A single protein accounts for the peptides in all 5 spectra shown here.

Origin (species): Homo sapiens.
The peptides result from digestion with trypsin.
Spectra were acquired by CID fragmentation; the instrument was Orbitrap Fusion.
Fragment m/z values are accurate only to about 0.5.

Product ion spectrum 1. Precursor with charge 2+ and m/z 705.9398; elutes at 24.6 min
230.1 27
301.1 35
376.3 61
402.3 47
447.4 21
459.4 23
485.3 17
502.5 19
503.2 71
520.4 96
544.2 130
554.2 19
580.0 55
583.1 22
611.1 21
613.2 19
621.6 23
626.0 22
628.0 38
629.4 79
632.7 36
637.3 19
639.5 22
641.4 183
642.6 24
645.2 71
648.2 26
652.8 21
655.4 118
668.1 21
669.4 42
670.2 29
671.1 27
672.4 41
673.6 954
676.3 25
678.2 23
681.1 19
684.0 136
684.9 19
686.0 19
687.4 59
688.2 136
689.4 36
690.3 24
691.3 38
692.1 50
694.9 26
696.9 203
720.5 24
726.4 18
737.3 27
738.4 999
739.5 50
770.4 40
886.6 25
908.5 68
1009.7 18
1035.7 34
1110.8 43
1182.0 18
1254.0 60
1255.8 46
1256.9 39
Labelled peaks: y(1) +K(+229.16) 376.3, y(2) +A 447.4, y(3) +P 544.2, y(4) +P 641.4, y(5) +P 738.4, y(6) +K(+42.01) 908.5, y(8) +TT 1110.8, b(1) +(+229.16)-A 301.1, b(2) +T 402.3, b(3) +T 503.2, b(4) +K(+42.01) 673.6, b(5) +P 770.4, b(8) +PPA 1035.7, b(3)-H2O 485.3, b(4)-H2O 655.4, precursor-H2O 2+ 696.9, y(5) isotope 739.5
ID: (+229.16)-ATTK(+42.01)PPPAK(+229.16)
Posterior probability: 99%
Alternative assignments: none found

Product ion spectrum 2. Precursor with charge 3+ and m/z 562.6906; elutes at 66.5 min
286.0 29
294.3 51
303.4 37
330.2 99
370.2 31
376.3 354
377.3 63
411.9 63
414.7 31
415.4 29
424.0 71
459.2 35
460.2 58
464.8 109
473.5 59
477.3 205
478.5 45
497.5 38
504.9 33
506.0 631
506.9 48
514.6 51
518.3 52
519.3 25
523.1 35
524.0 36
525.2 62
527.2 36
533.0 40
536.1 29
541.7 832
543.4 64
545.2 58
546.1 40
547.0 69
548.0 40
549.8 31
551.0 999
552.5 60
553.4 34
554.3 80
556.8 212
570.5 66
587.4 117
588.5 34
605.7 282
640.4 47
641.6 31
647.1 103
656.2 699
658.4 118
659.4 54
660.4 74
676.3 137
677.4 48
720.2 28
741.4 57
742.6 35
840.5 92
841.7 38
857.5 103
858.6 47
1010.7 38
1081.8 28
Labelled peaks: y(1) +K(+229.16) 376.3, y(2) +T 477.3, y(4) +AQ 676.3, y(5) 2+ +K(+42.01) 424.0, y(6) 2+ +V 473.5, y(7) 2+ +T 524.0, b(4) 640.4, b(5) +T 741.4, b(6) +V 840.5, b(7) +K(+42.01) 1010.7, b(7) 2+ 506.0, b(8) +A 1081.8, b(8) 2+ 541.7, b(9) 2+ +Q 605.7, b(10) 2+ +T 656.2, y(3)-H2O 587.4, y(4)-H2O 658.4, b(10)-H2O 2+ 647.1, y(6)-NH3 2+ or y(6)-H2O 2+ 464.8, precursor-H2O 3+ 556.8, y(1) isotope 377.3, y(2) isotope 478.5, y(3)-H2O isotope 588.5, y(4) isotope 677.4, b(6) isotope 841.7
ID: (+229.16)-ITPVTVK(+42.01)AQTK(+229.16)
Posterior probability: 99%
Alternative assignments: none found

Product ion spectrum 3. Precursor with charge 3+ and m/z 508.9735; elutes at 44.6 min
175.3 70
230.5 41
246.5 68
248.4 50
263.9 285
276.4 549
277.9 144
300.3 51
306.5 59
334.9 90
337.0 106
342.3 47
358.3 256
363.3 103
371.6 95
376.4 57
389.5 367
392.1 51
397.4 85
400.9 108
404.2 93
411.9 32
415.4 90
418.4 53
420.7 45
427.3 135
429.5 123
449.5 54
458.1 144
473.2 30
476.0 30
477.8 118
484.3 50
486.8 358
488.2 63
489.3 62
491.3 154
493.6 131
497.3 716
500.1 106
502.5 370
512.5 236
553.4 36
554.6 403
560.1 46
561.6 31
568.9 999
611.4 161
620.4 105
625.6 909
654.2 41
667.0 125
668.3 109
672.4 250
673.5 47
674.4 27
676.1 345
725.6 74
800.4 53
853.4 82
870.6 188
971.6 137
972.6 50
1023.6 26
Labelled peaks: y(1) +R 175.3, y(2) +T 276.4, y(3) +L 389.5, y(4) +L 502.5, y(5) +K(+42.01) 672.4, y(5) 2+ 337.0, y(6) +Q 800.4, y(6) 2+ 400.9, y(7) 2+ +G 429.5, y(8) 2+ +G 458.1, y(9) +G 971.6, y(9) 2+ 486.8, b(1) +(+229.16)-Q 358.3, b(3) +PV 554.6, b(3) 2+ 277.9, b(4) +G 611.4, b(5) +G 668.3, b(5) 2+ 334.9, b(6) +G 725.6, b(6) 2+ 363.3, b(7) +Q 853.4, b(8) +K(+42.01) 1023.6, b(8) 2+ 512.5, b(9) 2+ +L 568.9, b(10) 2+ +L 625.6, b(11) 2+ +T 676.1, y(4)-H2O 484.3, b(7)-H2O 2+ 418.4, b(11)-H2O 2+ 667.0, b(7) 2+ or a(2) 427.3, y(5) isotope 673.5, y(9) isotope 972.6
ID: (+229.16)-QPVGGGQK(+42.01)LLTR
Posterior probability: 99%
Alternative assignments: none found

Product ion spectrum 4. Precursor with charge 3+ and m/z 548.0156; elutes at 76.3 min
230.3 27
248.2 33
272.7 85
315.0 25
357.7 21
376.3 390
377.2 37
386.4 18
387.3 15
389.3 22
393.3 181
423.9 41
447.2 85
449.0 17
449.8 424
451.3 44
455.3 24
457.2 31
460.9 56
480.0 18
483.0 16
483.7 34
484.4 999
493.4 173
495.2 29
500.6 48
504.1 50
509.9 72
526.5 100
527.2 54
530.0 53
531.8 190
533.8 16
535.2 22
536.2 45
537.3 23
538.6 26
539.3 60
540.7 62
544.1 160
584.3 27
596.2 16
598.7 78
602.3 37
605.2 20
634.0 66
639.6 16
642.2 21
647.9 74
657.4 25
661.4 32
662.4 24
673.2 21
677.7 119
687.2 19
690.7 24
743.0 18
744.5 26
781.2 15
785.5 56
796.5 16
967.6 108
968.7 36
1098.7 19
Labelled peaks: y(1) +K(+229.16) 376.3, y(2) +A 447.2, y(3) +P 544.1, y(3) 2+ 272.7, y(4) +L 657.4, y(5) +S 744.5, b(5) 2+ 357.7, b(6) +A 785.5, b(6) 2+ 393.3, b(7) 2+ +L 449.8, b(8) 2+ +S 493.4, b(9) +L 1098.7, b(11) 2+ +PA 634.0, y(3)-H2O 526.5, b(3)-H2O 455.3, b(8)-H2O 967.6, b(8)-H2O 2+ 484.4, y(1) isotope 377.2, b(8)-H2O isotope 968.7
ID: (+229.16)-ATAK(+42.01)AALSLPAK(+229.16)
Posterior probability: 99%
Alternative assignments: none found

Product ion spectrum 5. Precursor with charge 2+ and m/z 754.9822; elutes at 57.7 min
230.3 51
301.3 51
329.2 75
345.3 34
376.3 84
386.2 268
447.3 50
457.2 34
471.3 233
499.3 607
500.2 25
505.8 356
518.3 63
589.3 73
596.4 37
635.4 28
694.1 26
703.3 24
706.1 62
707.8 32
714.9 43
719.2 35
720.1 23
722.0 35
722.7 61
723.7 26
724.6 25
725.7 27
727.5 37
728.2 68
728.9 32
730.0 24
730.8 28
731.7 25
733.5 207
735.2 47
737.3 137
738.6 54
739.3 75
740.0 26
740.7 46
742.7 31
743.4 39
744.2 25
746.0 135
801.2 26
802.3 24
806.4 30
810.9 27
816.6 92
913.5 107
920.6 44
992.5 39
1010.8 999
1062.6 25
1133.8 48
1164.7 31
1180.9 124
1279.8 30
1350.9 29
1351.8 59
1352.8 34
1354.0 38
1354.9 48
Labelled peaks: y(1) +K(+229.16) 376.3, y(2) +A 447.3, y(3) +A 518.3, y(4) +A 589.3, y(6) +GK(+42.01) 816.6, y(7) +P 913.5, y(8) +P 1010.8, y(8) 2+ 505.8, y(10) +GL 1180.9, b(1) +(+229.16)-V 329.2, b(2) +G 386.2, b(3) +L 499.3, b(4) +P 596.4, b(7) +PGK(+42.01) 920.6, b(9) +AA 1062.6, b(10) +A 1133.8, a(1) 301.3, a(3) 471.3, precursor-H2O 2+ 746.0, b(3) isotope 500.2
ID: (+229.16)-VGLPPGK(+42.01)AAAK(+229.16)
Posterior probability: 99%
Alternative assignments: none found

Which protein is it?
Nucleolar and coiled-body phosphoprotein 1 (NOLC1, Q14978).

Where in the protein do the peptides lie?
VGLPPGKAAAK (112-122), ITPVTVKAQTK (187-197), ATTKPPPAK (348-356), QPVGGGQKLLTR (408-419), ATAKAALSLPAK (449-460).

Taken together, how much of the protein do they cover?
Of the 699 residues in the protein, the peptides cover 55, or 8%.